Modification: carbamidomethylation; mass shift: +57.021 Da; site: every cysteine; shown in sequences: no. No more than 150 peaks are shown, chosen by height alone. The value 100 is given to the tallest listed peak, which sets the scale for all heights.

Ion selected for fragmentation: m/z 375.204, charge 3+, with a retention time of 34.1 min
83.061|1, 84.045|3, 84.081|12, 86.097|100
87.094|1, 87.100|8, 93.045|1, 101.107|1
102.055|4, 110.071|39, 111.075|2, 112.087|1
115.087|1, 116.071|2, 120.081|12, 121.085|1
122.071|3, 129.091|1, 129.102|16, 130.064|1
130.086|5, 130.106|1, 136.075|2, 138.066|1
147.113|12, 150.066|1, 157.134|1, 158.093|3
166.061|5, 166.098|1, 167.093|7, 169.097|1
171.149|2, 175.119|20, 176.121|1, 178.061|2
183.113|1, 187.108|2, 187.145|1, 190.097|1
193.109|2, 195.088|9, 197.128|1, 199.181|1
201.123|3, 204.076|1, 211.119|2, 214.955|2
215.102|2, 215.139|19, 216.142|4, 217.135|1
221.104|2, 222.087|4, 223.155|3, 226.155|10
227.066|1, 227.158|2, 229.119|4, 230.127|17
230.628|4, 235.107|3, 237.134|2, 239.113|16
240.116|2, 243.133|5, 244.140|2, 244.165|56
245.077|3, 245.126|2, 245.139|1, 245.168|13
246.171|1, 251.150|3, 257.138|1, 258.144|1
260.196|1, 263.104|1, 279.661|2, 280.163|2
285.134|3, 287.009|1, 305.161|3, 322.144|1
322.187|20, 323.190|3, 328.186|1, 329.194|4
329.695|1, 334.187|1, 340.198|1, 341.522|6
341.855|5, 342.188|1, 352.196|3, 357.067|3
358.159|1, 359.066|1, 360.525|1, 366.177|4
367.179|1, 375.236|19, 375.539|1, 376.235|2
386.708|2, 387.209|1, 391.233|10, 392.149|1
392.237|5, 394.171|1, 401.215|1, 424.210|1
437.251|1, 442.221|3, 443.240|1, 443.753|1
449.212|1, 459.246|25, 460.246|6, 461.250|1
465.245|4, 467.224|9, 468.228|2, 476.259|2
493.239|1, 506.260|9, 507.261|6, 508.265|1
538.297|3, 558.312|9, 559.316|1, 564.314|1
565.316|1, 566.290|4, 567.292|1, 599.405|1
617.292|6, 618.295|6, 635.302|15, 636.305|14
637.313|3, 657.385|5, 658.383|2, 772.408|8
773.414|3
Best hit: THIDVVHFR (prob. 99%)
Backbone bonds with an ion: 8 of 8 | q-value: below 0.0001 | Neutral mass: 1122.590 Da | Residues the ladder does not order: none
Assignments: 86.097 (imm L/I) | 110.071 (imm H) | 459.246 (y3+) | 175.119 (y1+) | 322.187 (y2+) | 230.127 (y3++) | 239.113 (b2+) | 120.081 (imm F) | 467.224 (b4+) | 558.312 (y4+) | 87.100 (imm L/I isotope) | 772.408 (y6+) | 341.522 (y8+++) | 460.246 (y3+ isotope) | 657.385 (y5+) | 341.855 (y8+++ isotope) | 465.245 (internal HIDV) | 229.119 (internal ID) | 566.290 (b5+) | 366.177 (internal HID) | 329.194 (y5++) | 230.628 (y3++ isotope) | 352.196 (b3+) | 773.414 (y6+ isotope) | 223.155 (internal HI-CO) | 201.123 (internal ID-CO) | 285.134 (internal HF) | 251.150 (internal HI) | 442.221 (y3-NH3+) | 323.190 (y2+ isotope) | 158.093 (y1-NH3+) | 538.297 (a5+) | 305.161 (y2-NH3+) | 386.708 (y6++) | 221.104 (b2-H2O+) | 187.108 (internal DV-CO) | 468.228 (b4+ isotope) | 279.661 (y4++) | 237.134 (internal VH) | 658.383 (y5+ isotope) | 211.119 (a2+) | 240.116 (b2+ isotope) | 111.075 (imm H isotope) | 215.102 (internal DV) | 257.138 (internal HF-CO) | 387.209 (y6++ isotope) | 121.085 (imm F isotope) | 559.316 (y4+ isotope) | 449.212 (b4-H2O+) | 112.087 (imm R-NH3) | 328.186 (internal IDV) | 461.250 (y3+ 2nd isotope) | 567.292 (b5+ isotope) | 342.188 (y8+++ 2nd isotope) | 176.121 (y1+ isotope) | 329.695 (y5++ isotope) | 334.187 (b3-H2O+) | 367.179 (internal HID isotope)

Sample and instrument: Organism: Dreissena polymorpha. Proteins were cut into peptides with trypsin. Spectra were acquired on Q Exactive.